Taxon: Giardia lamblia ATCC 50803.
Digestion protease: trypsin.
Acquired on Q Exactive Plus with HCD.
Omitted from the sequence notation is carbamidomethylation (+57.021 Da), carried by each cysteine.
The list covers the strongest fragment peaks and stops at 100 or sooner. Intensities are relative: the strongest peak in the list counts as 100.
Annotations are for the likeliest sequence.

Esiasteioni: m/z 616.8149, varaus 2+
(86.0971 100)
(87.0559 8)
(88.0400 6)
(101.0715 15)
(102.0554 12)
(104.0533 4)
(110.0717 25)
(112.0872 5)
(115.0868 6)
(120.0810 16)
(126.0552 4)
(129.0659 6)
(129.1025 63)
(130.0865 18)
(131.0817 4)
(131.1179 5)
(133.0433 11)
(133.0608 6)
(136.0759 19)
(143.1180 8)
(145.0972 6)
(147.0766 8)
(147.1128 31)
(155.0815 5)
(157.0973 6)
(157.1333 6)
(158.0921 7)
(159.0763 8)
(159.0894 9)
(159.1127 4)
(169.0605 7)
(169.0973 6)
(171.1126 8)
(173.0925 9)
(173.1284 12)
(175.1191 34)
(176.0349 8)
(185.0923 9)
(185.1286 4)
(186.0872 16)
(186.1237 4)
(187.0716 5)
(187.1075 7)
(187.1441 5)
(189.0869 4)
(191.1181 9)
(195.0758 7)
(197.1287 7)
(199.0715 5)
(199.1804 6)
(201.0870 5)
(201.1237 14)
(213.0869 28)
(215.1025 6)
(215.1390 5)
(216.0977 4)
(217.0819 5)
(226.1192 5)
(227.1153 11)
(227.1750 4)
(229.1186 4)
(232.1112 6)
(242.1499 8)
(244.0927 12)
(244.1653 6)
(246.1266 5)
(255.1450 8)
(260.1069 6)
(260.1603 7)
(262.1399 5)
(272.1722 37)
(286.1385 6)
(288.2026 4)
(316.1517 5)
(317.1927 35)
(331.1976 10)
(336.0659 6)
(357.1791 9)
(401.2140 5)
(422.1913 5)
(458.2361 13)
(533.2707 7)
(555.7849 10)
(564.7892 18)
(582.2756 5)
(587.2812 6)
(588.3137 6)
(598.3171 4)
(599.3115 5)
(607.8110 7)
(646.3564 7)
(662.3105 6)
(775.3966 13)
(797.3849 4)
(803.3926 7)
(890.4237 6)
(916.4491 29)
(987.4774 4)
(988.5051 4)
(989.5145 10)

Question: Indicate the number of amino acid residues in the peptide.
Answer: 11 residues.

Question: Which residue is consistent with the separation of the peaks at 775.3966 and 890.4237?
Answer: The interval measures 115.0271 and matches aspartate (D), residue mass 115.0269.

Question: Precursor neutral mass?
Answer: From (m/z − 1.00728) × 2 we get 1231.615 Da.

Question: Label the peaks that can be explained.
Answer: 175.1191 y1 +R; 317.1927 y3 +AA; 533.2707 y5 +TD; 646.3564 y6 +L; 775.3966 y7 +E; 890.4237 y8 +D; 458.2361 b4; 587.2812 b5 +E; 401.2140 b7(2+) +LT; 916.4491 b8 +D; 987.4774 b9 +A; 158.0921 y1-NH3; 564.7892 y10-NH3(2+); 227.1153 b2-NH3; 607.8110 p-H2O(2+); 86.0971 Imm-L/I; 88.0400 Imm-D; 102.0554 Imm-E; 112.0872 Imm-R-NH3

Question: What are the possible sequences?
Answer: SRVDELTDAAR 0.99